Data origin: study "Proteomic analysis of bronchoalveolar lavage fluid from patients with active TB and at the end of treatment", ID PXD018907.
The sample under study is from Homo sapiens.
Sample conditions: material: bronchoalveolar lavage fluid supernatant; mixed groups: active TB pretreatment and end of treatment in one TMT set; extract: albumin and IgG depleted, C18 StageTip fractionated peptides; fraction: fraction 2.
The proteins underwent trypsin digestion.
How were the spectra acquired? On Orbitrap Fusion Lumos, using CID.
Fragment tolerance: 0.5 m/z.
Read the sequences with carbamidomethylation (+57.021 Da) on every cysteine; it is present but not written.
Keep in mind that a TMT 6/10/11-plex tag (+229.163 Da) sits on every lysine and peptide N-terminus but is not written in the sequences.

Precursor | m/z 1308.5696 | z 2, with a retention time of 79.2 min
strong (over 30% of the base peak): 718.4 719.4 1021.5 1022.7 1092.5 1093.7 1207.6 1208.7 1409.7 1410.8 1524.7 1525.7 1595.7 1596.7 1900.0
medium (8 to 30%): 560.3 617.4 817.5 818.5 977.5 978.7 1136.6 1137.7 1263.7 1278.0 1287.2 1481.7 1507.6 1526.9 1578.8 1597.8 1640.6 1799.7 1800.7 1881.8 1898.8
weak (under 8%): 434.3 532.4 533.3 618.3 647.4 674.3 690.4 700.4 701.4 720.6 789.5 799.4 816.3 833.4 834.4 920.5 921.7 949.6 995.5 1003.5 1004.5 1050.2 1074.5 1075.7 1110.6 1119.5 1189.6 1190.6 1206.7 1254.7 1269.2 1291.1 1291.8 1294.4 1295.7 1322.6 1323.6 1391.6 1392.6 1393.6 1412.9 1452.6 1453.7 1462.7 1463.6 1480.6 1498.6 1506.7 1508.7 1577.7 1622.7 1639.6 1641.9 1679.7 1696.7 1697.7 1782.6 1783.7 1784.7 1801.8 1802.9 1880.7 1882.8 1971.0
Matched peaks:
434.3 → y3
532.4 → a3
533.3 → y4
560.3 → b3
617.4 → b4
618.3 → b4 isotope
647.4 → y5
690.4 → a5
718.4 → y6 or b5
789.5 → a6
799.4 → b6-H2O
816.3 → y7-NH3
817.5 → b6
818.5 → b6 isotope
833.4 → y7
920.5 → y8
949.6 → a7
977.5 → b7
1003.5 → y9-H2O
1004.5 → y9-NH3
1021.5 → y9
1074.5 → b8-H2O
1092.5 → b8
1119.5 → y10-NH3
1136.6 → y10
1189.6 → b9-H2O
1207.6 → b9
1322.6 → y11
1391.6 → y12-H2O
1392.6 → y12-NH3
1393.6 → y12-NH3 isotope
1409.7 → y12
1452.6 → a11
1462.7 → b11-H2O
1480.6 → b11
1506.7 → y13-H2O
1507.6 → y13-NH3
1508.7 → y13-NH3 isotope
1524.7 → y13
1577.7 → b12-H2O
1595.7 → b12
1622.7 → y14-NH3
1639.6 → y14
1696.7 → b13
1783.7 → b14
1784.7 → b14 isotope
1799.7 → y15
1881.8 → y16-NH3
1882.8 → y16-NH3 isotope
1898.8 → y16 or b15
Candidates, best first: {"GSWGTVCDDSWDTSDANVVCR": "99%"}
Precursor error: +1.0 ppm
Backbone bonds with an ion: 14 of 20
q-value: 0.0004
From protein: Scavenger receptor cysteine-rich domain-containing protein DMBT1 (DMBT1, Q9UGM3)
Species: Homo sapiens
Measured neutral mass: 2615.125 Da
Residues the ladder does not order: G1-W3, T5-V6, D15-A16, V19-R21